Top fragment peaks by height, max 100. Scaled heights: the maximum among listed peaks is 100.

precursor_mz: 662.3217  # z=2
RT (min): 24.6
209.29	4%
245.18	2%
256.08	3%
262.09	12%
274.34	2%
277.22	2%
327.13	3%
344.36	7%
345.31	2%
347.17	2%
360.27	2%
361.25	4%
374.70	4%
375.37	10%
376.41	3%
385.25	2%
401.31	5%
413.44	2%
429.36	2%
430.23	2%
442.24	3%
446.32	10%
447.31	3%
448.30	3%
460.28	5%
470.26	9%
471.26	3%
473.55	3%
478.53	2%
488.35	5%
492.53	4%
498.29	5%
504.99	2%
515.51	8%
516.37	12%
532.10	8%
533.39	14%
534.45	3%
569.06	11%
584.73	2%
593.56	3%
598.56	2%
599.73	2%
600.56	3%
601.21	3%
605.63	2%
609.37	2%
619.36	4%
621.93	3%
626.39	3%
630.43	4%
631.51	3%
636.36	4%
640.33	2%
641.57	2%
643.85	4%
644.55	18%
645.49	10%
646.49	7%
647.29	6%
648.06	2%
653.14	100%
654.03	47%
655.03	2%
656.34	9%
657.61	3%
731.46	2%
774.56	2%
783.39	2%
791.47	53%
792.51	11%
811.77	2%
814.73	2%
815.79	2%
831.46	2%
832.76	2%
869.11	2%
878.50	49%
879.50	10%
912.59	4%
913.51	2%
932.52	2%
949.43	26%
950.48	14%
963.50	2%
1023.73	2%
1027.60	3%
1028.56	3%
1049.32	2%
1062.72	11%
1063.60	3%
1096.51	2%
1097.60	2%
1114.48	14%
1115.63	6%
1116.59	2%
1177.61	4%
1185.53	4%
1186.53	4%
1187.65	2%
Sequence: FNIASPTTGC(cam)QK
Estimated probability: 99%
Other possibilities: n/a
Monoisotopic mass: 1322.6289 Da
Precursor error: -0.0 ppm
Explained intensity: 53%
Annotation: 791.47 y7, 878.50 y8 +S, 949.43 y9 +A, 1062.72 y10 +I, 262.09 b2 +FN, 375.37 b3 +I, 446.32 b4 +A, 533.39 b5 +S, 630.43 b6 +P, 731.46 b7 +T, 1177.61 b11, 932.52 y9-NH3, 245.18 b2-NH3, 429.36 b4-NH3, 515.51 b5-H2O, 516.37 b5-NH3, 653.14 prec-H2O 2+, 376.41 b3 iso1, 447.31 b4 iso1, 534.45 b5 iso1, 792.51 y7 iso1, 879.50 y8 iso1, 950.48 y9 iso1, 1063.60 y10 iso1

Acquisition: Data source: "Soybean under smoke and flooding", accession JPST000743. Recorded for this sample: organism: Glycine max. Proteolysis: trypsin. Acquisition was done on LTQ Orbitrap. Fragment masses are of low resolution, good to about 0.5 m/z.